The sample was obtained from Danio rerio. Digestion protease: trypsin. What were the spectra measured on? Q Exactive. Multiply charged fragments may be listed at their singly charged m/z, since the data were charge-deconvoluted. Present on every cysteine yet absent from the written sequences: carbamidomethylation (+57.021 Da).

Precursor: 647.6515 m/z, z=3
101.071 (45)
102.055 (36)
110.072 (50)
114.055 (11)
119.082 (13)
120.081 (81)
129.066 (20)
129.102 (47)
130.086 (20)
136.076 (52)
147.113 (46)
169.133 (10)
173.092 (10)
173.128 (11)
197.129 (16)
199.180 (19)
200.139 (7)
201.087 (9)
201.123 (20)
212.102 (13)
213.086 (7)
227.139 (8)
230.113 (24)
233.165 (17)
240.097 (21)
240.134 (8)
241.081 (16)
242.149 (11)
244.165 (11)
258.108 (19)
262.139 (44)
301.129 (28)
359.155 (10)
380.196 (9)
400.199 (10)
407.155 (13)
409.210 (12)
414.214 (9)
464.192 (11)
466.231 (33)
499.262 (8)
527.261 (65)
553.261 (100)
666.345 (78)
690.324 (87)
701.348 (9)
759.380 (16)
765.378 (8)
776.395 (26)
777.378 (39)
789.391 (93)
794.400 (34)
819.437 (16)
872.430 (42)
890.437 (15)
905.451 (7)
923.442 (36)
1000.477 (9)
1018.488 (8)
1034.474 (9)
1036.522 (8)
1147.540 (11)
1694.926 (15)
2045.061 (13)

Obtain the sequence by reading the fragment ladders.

Precursor record: m/z 647.6515 | charge 3+ | neutral mass 1939.933 Da.

y series | from C-terminus | start H2O + H+ (19.018):
y1 147.113: +128.095 = K
y2 262.139: +115.026 = D
y3 409.210: +147.071 = F
y4 466.231: +57.021 = G
y5 553.261: +87.030 = S
y6 666.345: +113.084 = L/I
y7 794.400: +128.055 = Q
y8 923.442: +129.042 = E
Whole peptide (MH+) minus the last y ion: 1017.50 = a stretch that the mass alone does not identify

b-ion ladder, read starting at the N-terminus, from a single proton (1.007):
b1 114.055: +113.048 = A with the terminal +42.01
b2 227.139: +113.084 = L/I
b4 527.261: +300.122 = a gap that fits H + Y, or N + W (order open)
b5 690.324: +163.063 = Y
b6 789.391: +99.067 = V
b7 890.437: +101.046 = T
b9 1147.540: +257.103 = a gap that fits A + W, or C(+57.02) + P, or E + Q (order open)

Across the two ladders, b 890.437 to the complement of y 923.442: 128.07 = Q

Result: [+42.0106]-AL[300.122]YVTQEQLSGFDK, incomplete where a mass is shown. Each L may be isoleucine.

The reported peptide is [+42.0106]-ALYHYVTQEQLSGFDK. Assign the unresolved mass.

The gap of 300.122 is YH, calculated 300.122.
The whole peptide comes to 1939.932 Da, against 1939.933 measured.

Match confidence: high, 99%
Fragment ions:
mz,ion
101.071,imm(Q)
102.055,imm(E)
110.072,imm(H)
114.055,b1
120.081,imm(F)
129.102,y1-18
130.086,y1-17
136.076,imm(Y)
147.113,y1
173.128,VT-28 internal
201.123,VT internal
212.102,TQ-18 internal
227.139,b2
230.113,TQ internal
240.097,QE-18 internal
242.149,QL internal
258.108,QE internal
262.139,y2
301.129,YH internal
359.155,TQE internal
400.199,HYV internal
407.155,SGFD internal
409.210,y3
414.214,LYH internal
464.192,YHY internal
466.231,y4
499.262,a4
527.261,b4
553.261,y5
666.345,y6
690.324,b5
776.395,y7-18
777.378,y7-17
789.391,b6
794.400,y7
872.430,b7-18
890.437,b7
923.442,y8
1034.474,y9-17
1147.540,b9